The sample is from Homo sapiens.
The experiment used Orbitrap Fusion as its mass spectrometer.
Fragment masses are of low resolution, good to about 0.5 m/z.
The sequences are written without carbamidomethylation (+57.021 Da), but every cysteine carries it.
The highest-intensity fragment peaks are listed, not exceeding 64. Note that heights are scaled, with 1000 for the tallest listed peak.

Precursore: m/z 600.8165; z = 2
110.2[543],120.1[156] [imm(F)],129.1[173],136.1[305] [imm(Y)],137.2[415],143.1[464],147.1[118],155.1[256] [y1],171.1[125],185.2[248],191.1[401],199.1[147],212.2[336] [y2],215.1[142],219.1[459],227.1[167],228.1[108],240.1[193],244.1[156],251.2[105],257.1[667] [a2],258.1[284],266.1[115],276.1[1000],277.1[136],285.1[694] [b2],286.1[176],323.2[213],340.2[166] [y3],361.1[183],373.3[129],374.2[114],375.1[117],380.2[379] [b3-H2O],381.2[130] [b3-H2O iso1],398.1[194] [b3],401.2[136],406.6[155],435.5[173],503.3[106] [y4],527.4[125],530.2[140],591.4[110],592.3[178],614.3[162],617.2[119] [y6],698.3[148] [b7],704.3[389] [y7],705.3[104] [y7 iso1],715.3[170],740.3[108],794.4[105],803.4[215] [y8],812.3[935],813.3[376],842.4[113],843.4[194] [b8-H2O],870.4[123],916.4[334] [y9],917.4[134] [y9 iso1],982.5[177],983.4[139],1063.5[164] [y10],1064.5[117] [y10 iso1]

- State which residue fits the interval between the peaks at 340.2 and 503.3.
  The distance between the peaks is 163.1, which fits the residue mass of tyrosine (Y), 163.1.

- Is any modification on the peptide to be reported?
  Affirmative: a heavy SILAC label on K11.

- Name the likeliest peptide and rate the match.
  HFLVSGGYQGK[Label:13C(6)15N(2)] (confident, 99%)

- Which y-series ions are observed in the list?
  y1, y2, y3, y4, y6, y7, y8, y9 and y10.